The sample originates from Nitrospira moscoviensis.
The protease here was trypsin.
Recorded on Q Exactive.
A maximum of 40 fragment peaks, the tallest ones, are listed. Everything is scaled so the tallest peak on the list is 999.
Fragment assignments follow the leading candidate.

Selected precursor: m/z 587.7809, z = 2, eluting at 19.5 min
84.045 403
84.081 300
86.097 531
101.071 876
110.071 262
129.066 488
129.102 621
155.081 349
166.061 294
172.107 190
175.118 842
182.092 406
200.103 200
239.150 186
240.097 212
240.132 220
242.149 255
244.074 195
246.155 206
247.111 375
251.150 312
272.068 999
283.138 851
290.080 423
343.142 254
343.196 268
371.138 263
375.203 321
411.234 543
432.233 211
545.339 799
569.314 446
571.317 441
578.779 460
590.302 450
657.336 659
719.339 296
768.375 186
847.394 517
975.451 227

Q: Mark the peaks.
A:
175.12  y1 +R
246.16  y2 +A
432.23  y3 +W
590.30  y5 +SA
719.34  y6 +E
847.39  y7 +Q
975.45  y8 +Q
200.10  b2 +QA
182.09  b2-H2O
101.07  a1
172.11  a2
578.78  precursor-H2O++
84.05  E-H2O immonium

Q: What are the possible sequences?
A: {"QAQQESAWAR": "almost certain, 99%"}